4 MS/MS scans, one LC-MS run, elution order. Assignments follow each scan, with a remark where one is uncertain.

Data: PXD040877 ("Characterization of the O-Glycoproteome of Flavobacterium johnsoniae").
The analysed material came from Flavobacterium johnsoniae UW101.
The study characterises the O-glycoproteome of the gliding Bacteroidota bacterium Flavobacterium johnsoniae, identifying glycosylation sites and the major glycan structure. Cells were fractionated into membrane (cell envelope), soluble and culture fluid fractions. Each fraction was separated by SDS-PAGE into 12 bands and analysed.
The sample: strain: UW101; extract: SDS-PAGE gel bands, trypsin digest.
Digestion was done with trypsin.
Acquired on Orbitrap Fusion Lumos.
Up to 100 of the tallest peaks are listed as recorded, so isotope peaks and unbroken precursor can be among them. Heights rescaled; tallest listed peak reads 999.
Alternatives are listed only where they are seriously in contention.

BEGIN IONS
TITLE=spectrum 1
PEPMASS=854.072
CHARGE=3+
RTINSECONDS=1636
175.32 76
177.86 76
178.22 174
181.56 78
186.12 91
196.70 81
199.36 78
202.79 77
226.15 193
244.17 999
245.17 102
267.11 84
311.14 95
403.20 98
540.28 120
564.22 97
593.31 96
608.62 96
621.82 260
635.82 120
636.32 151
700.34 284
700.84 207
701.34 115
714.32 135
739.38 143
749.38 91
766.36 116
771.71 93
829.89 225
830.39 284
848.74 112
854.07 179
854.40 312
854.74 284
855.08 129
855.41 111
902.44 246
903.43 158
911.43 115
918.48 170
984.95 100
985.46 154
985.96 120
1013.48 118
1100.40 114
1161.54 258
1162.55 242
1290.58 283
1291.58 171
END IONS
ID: (+26.02)-GGVGKDHQIGTGHEMQYFYGQPK 30%; else anything else 70%
What each peak is: y2 (244.17), y6 (739.38), y7 (902.44), y9 (1161.54), y10 (1290.58), y11++ (714.32), b6 (540.28), b8++ (403.20), b9 (918.48), b13++ (635.82), b14++ (700.34), b16++ (829.89), b17++ (911.43), b18++ (984.95), y2-H2O (226.15), parent+++ (854.07), int. GK (186.12), int. HE (267.11), int. YF (311.14), y2 isotope (245.17), b13++ isotope (636.32), b14++ isotope (700.84), b14++ 2nd isotope (701.34), b16++ isotope (830.39), parent+++ isotope (854.40), parent+++ 2nd isotope (854.74), parent+++ 3rd isotope (855.08), b18++ isotope (985.46), b18++ 2nd isotope (985.96), y9 isotope (1162.55), y10 isotope (1291.58)

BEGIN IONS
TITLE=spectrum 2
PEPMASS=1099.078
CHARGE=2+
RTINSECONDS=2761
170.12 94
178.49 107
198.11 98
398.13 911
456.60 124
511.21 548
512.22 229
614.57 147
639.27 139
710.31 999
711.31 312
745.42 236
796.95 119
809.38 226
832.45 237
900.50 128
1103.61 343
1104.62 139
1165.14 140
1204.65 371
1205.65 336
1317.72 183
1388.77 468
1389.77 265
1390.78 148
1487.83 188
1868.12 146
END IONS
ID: AN(-17.03)NDIQAVALTGTLSGSNVGALK 20%; else ANN(-17.03)DIQAVALTGTLSGSNVGALK 20%; else anything else 60%
Too few site-determining ions to place the modification firmly.
What each peak is for the first candidate: y8 (745.42), y9 (832.45), y12 (1103.61), y13 (1204.65), y15 (1388.77), y16 (1487.83), b4 (398.13), b5 (511.21), b6 (639.27), b7 (710.31), b8 (809.38), b5 isotope (512.22), b7 isotope (711.31), y13 isotope (1205.65), y15 isotope (1389.77), y15 2nd isotope (1390.78)

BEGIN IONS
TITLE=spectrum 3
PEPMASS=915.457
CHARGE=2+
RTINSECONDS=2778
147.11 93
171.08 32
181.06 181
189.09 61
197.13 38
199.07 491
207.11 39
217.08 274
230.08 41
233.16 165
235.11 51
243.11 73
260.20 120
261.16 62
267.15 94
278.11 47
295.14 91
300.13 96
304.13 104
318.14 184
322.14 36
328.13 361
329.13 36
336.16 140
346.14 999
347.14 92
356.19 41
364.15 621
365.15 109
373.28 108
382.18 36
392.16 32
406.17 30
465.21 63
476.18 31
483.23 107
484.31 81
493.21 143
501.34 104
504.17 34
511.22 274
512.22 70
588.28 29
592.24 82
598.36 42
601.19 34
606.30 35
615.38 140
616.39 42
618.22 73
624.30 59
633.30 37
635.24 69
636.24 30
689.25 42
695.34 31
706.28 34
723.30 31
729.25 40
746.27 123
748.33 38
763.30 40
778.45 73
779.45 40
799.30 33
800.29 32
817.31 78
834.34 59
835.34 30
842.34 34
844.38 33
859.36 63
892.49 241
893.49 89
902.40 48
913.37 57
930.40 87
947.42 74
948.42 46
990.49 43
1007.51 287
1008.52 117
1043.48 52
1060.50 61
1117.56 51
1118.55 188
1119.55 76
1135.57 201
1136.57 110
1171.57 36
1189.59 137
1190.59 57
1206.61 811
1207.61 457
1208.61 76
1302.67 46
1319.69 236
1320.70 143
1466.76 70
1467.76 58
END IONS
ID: (+42.01)-SSFFIAQDNYNQLLK 85%; else anything else 15%
Formula: C84H124N20O26
Cleavages seen: 13 of 14
What each peak is: y1 (147.11), y2 (260.20), y3 (373.28), y4 (501.34), y5 (615.38), y6 (778.45), y7 (892.49), y8 (1007.51), y9 (1135.57), y10 (1206.61), y11 (1319.69), y12 (1466.76), b2 (217.08), b3 (364.15), b4 (511.22), b5 (624.30), b6 (695.34), y4-NH3 (484.31), y5-NH3 (598.36), y8-NH3 (990.49), y9-H2O (1117.56), y9-NH3 (1118.55), y10-NH3 (1189.59), y11-NH3 (1302.67), b2-H2O (199.07), b3-H2O (346.14), b4-H2O (493.21), b5-H2O (606.30), a2 (189.09), a3 (336.16), a4 (483.23), int. SF-CO (207.11), int. DN (230.08), int. FI-CO (233.16), int. SF (235.11), int. NQ (243.11), int. FI (261.16), int. FF-CO (267.15), int. NY (278.11), int. FF (295.14), int. NQL (356.19), int. SFF (382.18), int. NYN (392.16), int. YNQ (406.17), b3-H2O isotope (347.14), b3 isotope (365.15), b4 isotope (512.22), y5 isotope (616.39), y6 isotope (779.45), y7 isotope (893.49), y8 isotope (1008.52), y9-NH3 isotope (1119.55), y9 isotope (1136.57), y10-NH3 isotope (1190.59), y10 isotope (1207.61), y10 2nd isotope (1208.61), y11 isotope (1320.70), y12 isotope (1467.76)

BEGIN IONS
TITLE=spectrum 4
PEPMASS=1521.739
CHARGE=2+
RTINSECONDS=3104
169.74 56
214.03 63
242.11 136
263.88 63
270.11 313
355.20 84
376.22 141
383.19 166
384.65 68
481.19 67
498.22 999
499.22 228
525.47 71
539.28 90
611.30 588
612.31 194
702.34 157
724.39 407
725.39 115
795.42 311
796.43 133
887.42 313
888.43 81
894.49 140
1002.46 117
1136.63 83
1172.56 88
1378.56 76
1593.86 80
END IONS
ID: (+26.02)-NELDLLAVQLYNTGGENGLDGQYYGTAK 40%; else anything else 60%
What each peak is: y4 (376.22), y5 (539.28), y6 (702.34), y8 (887.42), y9 (1002.46), y11 (1172.56), b2 (270.11), b3 (383.19), b4 (498.22), b5 (611.30), b6 (724.39), b7 (795.42), b8 (894.49), b4-NH3 (481.19), a2 (242.11), a3 (355.20), b4 isotope (499.22), b5 isotope (612.31), b6 isotope (725.39), b7 isotope (796.43), y8 isotope (888.43)